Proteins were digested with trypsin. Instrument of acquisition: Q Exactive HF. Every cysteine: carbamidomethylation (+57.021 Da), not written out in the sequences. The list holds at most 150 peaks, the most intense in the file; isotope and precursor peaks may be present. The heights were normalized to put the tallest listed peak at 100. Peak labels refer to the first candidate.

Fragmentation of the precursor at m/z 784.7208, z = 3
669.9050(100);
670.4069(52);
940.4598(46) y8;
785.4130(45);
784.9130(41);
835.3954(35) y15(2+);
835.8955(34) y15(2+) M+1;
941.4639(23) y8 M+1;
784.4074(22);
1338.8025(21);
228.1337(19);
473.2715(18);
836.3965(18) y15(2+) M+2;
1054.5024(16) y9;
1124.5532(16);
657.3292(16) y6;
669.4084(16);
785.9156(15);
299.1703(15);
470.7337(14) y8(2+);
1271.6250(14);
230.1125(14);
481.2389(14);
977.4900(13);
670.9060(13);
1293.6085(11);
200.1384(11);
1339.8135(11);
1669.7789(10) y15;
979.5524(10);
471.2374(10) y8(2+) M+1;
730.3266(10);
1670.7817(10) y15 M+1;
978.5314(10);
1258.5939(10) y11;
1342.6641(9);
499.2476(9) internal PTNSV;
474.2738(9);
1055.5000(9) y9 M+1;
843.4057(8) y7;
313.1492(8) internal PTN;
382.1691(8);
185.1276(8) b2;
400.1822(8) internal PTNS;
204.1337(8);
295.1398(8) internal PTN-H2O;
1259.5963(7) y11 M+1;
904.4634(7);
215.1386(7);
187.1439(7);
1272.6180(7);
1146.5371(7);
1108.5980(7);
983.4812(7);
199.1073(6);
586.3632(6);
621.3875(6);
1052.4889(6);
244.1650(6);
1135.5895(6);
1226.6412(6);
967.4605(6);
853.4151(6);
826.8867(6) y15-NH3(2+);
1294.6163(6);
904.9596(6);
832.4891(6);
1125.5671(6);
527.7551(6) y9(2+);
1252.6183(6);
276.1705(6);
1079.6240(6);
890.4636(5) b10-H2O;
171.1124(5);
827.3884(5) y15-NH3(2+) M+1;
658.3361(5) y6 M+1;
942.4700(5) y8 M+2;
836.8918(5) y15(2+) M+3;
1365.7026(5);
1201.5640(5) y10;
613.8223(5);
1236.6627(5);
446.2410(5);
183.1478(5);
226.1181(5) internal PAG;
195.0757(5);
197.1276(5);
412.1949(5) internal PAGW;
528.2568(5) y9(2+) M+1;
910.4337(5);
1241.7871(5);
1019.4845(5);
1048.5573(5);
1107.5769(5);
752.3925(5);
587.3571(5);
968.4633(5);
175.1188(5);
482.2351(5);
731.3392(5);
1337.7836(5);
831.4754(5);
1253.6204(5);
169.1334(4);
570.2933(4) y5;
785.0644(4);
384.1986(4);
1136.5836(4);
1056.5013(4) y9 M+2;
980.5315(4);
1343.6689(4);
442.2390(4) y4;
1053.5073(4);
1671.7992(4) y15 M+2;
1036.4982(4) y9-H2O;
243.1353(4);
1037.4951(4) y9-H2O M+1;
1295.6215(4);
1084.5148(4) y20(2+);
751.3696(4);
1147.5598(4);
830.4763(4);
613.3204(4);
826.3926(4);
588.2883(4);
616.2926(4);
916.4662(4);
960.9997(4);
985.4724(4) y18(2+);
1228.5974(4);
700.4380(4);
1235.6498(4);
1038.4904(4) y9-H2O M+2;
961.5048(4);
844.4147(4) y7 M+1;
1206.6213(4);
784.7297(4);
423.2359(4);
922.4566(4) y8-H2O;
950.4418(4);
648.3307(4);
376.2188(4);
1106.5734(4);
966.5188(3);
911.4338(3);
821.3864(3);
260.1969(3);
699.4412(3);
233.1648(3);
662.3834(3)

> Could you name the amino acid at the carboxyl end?
K = lysine.

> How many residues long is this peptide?
It has 22 residues.

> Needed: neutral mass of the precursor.
2351.141 Da, found by subtracting 1.00728 from the m/z and multiplying the difference by 3.

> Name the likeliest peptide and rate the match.
LAPTNSVPAGWGFNPWSQTGHK
Probability: 0.99
Other candidates: none
Probably mixed in: LAM(ox)QEFMILPTGAK (2+), giving y4 376.2188, y5 473.2715, y7 699.4412, y8 830.4763